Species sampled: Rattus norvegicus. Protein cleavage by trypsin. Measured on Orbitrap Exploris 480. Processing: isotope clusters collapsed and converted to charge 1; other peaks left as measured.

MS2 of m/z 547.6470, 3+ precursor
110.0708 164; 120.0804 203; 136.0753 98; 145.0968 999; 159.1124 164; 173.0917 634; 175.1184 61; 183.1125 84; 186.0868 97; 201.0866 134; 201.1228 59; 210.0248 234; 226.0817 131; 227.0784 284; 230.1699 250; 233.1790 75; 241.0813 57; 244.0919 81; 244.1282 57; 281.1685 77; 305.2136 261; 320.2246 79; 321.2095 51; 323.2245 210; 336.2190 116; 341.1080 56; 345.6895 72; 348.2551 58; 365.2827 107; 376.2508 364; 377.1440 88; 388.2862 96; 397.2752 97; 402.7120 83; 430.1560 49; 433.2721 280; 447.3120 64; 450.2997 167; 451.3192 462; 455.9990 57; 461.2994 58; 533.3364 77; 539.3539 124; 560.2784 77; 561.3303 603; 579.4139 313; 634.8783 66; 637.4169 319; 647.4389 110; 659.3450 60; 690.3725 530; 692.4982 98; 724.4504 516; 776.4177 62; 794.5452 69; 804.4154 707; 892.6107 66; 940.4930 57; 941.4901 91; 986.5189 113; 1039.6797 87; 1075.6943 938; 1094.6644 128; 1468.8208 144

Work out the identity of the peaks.
451.3192 -> y1 +K[+304.2071] | 433.2721 -> b1 +[+304.2071]-Q | 561.3303 -> b3 +GA | 690.3725 -> b4 +E | 804.4154 -> b5 +N | 533.3364 -> a3 | 776.4177 -> a5 | 305.2136 -> cleaved tag

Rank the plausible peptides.
[+304.2071]-QGAENLC[+57.0215]IK[+304.2071] (confident)

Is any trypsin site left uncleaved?
No site was missed.